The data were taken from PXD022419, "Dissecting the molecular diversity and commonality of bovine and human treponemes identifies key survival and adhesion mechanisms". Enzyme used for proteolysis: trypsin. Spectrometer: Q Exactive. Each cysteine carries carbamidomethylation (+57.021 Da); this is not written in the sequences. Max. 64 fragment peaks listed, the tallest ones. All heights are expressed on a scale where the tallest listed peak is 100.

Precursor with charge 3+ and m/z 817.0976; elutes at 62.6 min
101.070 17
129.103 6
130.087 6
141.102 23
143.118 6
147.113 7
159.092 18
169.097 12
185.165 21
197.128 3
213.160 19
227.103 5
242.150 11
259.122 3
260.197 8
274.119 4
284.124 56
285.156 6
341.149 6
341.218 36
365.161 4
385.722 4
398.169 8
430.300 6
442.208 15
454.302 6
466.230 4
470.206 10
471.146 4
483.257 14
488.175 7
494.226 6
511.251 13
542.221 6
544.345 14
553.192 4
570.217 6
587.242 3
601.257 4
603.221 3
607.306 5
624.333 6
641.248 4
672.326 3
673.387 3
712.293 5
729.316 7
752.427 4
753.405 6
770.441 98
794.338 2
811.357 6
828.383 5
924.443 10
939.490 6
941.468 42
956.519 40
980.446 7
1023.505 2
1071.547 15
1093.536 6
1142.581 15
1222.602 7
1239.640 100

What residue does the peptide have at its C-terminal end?
That is lysine (K).

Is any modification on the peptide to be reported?
The answer is no.

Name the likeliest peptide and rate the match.
1) VLQISDNNGVAVPADWPENGLIK (99%)

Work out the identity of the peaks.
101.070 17 Imm-Q
129.103 6 y(1)-18
130.087 6 y(1)-17
141.102 23 internal-PA-28
143.118 6 n/a
147.113 7 y(1)
159.092 18 Imm-W
169.097 12 internal-PA
185.165 21 a(2)
197.128 3 internal-VP
213.160 19 b(2)
227.103 5 internal-PE
242.150 11 internal-LQ
259.122 3 n/a
260.197 8 y(2)
274.119 4 n/a
284.124 56 internal-PAD
285.156 6 internal-NGL
341.149 6 n/a
341.218 36 b(3)
365.161 4 n/a
385.722 4 y(7)^2+
398.169 8 internal-PENG
430.300 6 y(4)
442.208 15 n/a
454.302 6 b(4)
466.230 4 n/a
470.206 10 internal-PADW
471.146 4 n/a
483.257 14 n/a
488.175 7 n/a
494.226 6 n/a
511.251 13 internal-PENGL
542.221 6 n/a
544.345 14 y(5)
553.192 4 n/a
570.217 6 n/a
587.242 3 n/a
601.257 4 n/a
603.221 3 n/a
607.306 5 n/a
624.333 6 internal-PENGLI
641.248 4 n/a
672.326 3 n/a
673.387 3 y(6)
712.293 5 n/a
729.316 7 n/a
752.427 4 y(7)-18
753.405 6 n/a
770.441 98 y(7)
794.338 2 n/a
811.357 6 n/a
828.383 5 n/a
924.443 10 b(9)-17
939.490 6 y(8)-17
941.468 42 b(9)
956.519 40 y(8)
980.446 7 n/a
1023.505 2 b(10)-17
1071.547 15 y(9)
1093.536 6 n/a
1142.581 15 y(10)
1222.602 7 y(11)-17
1239.640 100 y(11)

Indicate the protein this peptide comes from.
Peroxiredoxin (TPE_2589, S6A545, Treponema pedis), residues 176 to 198.